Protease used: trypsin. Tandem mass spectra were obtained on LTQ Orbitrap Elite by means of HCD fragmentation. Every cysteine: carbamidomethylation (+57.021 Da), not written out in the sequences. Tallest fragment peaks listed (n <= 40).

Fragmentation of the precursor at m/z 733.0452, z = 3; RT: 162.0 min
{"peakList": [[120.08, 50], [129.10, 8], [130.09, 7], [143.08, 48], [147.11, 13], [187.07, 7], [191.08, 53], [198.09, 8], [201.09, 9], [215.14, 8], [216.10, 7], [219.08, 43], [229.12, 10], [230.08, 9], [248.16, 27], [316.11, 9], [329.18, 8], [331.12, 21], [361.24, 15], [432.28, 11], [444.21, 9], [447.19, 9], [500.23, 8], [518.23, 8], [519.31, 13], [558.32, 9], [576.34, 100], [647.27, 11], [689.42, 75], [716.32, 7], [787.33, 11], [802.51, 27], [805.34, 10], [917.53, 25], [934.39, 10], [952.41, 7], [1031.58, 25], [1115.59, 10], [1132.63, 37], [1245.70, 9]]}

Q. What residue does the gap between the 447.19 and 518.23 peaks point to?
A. Observed 71.04, residue mass 71.04, matched to alanine (A).

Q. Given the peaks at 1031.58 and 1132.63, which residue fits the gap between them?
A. Subtraction gives 101.05, which matches the residue mass of threonine (T) (101.05).

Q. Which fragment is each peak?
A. 147.11 y1+ | 248.16 y2+ | 361.24 y3+ | 432.28 y4+ | 519.31 y5+ | 576.34 y6+ | 689.42 y7+ | 802.51 y8+ | 917.53 y9+ | 1031.58 y10+ | 1132.63 y11+ | 1245.70 y12+ | 219.08 b2+ | 447.19 b4+ | 518.23 b5+ | 647.27 b6+ | 805.34 b8+ | 952.41 b9+ | 129.10 y1-H2O+ | 130.09 y1-NH3+ | 558.32 y6-H2O+ | 1115.59 y11-NH3+ | 787.33 b8-H2O+ | 934.39 b9-H2O+ | 191.08 a2+ | 187.07 internal-DA | 198.09 internal-TN-H2O | 201.09 internal-AE | 215.14 internal-IT | 216.10 internal-TN | 229.12 internal-LD | 230.08 internal-ND | 316.11 internal-DAE | 329.18 internal-ITN | 331.12 internal-TND | 444.21 internal-ITND | 120.08 F immonium

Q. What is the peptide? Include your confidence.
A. SMLDAEASFITNDLLGSALTK
Certainty: 90%

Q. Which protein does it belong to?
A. Inter-alpha-trypsin inhibitor heavy chain H3 (ITIH3, Q06033), residues 195 to 215.